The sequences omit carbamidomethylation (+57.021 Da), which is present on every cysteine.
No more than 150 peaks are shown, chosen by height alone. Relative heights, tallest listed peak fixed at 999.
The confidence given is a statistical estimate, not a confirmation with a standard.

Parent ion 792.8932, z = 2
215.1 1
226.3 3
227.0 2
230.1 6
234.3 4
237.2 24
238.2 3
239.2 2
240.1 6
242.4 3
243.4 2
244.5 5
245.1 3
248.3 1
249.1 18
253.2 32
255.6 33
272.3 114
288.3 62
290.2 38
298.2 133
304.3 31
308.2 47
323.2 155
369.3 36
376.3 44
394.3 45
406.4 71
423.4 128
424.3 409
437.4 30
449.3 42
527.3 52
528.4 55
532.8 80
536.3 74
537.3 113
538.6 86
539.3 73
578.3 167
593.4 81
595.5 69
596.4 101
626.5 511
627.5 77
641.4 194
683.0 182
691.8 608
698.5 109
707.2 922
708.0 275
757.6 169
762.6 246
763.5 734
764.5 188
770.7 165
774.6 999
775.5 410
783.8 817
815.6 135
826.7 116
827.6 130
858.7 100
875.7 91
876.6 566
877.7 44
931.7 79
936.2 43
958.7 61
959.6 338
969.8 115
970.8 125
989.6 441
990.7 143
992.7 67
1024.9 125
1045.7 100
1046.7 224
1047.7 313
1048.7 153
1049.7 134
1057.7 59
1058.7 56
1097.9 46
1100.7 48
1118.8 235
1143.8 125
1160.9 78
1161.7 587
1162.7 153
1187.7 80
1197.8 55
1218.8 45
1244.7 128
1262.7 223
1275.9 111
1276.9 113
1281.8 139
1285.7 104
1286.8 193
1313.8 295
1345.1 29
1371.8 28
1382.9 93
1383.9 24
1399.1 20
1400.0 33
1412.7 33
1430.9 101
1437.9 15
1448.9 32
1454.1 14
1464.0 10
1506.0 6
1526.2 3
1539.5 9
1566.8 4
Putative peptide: MATYEILHSDTPAK[Label:13C(6)15N(2)] - near certain, 99%
Chemical formula: C63[13C]6H109N15[15N]2O23S | Calculated monoisotopic mass: 1583.7745 Da | Precursor mass error: -1.7 ppm | Cleavages seen: 12 of 13 | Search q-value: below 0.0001 | Source protein: Transcription antitermination protein NusB (nusB, A6QH69) | Species: Staphylococcus aureus
Annotated peaks: 226.3 y2; 304.3 b3; 323.2 y3; 406.4 y4-H2O; 424.3 y4; 449.3 b4-H2O; 578.3 b5-H2O; 596.4 b5; 626.5 y6; 627.5 y6 13C; 641.4 y11++; 683.0 y12-H2O++; 691.8 y12++; 763.5 y7; 764.5 y7 13C; 783.8 precursor-H2O++; 876.6 y8; 877.7 y8 13C; 959.6 b8; 989.6 y9; 990.7 y9 13C; 1046.7 b9; 1100.7 y10-H2O; 1118.8 y10; 1161.7 b10; 1162.7 b10 13C; 1244.7 b11-H2O; 1262.7 b11; 1281.8 y11; 1382.9 y12; 1383.9 y12 13C; 1412.7 b13-H2O; 1430.9 b13

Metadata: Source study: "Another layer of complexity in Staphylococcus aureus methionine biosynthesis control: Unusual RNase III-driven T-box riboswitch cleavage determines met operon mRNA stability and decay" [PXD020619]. Organism: Staphylococcus aureus subsp. aureus str. Newman. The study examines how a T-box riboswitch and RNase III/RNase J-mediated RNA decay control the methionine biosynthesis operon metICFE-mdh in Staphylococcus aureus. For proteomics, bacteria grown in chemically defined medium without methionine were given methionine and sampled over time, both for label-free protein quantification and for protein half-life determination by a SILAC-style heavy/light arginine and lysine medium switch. Sample conditions: strain: Newman; material: cells; medium: chemically defined medium without methionine; treatment: methionine addition after methionine deprivation; dose: 10 mM methionine. enzyme=trypsin. Fragments were measured at unit resolution, so match them within 0.5 m/z.